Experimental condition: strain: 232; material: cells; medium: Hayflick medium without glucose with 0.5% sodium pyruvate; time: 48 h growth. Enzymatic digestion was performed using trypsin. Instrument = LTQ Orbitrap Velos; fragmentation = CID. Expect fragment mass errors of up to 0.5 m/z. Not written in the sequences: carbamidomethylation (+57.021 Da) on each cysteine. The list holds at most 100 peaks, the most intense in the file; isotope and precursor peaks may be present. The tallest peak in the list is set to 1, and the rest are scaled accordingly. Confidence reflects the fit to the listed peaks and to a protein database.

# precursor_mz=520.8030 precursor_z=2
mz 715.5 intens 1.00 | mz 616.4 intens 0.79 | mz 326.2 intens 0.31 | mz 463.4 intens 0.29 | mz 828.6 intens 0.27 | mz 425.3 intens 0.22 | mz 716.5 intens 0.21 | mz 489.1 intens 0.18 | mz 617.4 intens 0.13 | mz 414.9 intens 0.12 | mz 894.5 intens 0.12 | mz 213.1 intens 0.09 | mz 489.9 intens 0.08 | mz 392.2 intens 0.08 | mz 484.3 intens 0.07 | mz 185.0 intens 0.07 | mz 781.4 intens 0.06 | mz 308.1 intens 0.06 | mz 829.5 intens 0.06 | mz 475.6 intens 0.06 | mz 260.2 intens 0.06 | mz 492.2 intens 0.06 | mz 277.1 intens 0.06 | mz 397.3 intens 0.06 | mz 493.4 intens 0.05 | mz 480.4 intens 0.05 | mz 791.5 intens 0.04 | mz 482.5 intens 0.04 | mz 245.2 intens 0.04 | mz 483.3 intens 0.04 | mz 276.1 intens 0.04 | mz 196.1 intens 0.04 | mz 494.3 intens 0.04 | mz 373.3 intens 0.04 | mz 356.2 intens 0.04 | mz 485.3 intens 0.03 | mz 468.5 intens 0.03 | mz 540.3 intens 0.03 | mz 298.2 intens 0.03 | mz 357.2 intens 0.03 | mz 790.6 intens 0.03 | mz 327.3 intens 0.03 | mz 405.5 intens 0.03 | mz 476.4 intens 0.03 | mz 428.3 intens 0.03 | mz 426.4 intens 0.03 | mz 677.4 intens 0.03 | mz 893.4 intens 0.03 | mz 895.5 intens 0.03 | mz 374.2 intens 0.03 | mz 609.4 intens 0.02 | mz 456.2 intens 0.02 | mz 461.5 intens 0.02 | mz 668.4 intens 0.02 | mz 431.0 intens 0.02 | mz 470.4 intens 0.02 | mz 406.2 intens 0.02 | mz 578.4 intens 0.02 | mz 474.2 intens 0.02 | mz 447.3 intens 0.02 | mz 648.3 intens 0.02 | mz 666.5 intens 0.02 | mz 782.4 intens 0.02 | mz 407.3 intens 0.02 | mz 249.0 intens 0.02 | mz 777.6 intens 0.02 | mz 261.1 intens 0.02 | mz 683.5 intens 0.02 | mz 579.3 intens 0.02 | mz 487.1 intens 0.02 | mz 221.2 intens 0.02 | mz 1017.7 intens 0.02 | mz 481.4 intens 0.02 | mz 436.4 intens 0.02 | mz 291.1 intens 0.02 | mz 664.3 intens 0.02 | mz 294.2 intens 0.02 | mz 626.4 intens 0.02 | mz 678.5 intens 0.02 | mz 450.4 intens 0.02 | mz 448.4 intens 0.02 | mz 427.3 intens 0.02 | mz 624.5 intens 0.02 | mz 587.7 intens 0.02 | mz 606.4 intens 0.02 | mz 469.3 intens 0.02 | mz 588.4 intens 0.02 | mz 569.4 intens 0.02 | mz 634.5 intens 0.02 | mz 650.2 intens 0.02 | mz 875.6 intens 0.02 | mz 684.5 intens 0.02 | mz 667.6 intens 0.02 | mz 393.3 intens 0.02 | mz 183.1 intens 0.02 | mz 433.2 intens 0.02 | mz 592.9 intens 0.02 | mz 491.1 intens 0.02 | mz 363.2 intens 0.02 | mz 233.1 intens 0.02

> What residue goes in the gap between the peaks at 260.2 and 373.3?
gap=113.1; residue=leucine or isoleucine (L/I); residue mass=113.1

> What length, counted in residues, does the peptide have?
9 residues long.

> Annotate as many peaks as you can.
y2 +LK 260.2
y3 +I 373.3
y5 +DQ 616.4
y6 +V 715.5
y7 +I 828.6
y7^2+ 414.9
y8^2+ +P 463.4
b2 +DP 213.1
b3 +I 326.2
b4 +V 425.3
b5 +D 540.3
b6 +Q 668.4
b7 +I 781.4
b8 +L 894.5
y3-NH3 356.2
y4-NH3 484.3
b3-H2O 308.1
a2 185.0
a3 298.2
a4 397.3
b4 isotope 426.4
y5 isotope 617.4
y6 isotope 716.5
b7 isotope 782.4
y7 isotope 829.5
b8 isotope 895.5

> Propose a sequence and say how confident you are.
DPIVDQILK (very high)

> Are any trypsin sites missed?
Zero missed sites.

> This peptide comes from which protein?
Uncharacterized protein (mhp098, Q601V3, Mesomycoplasma hyopneumoniae), residues 96 to 104.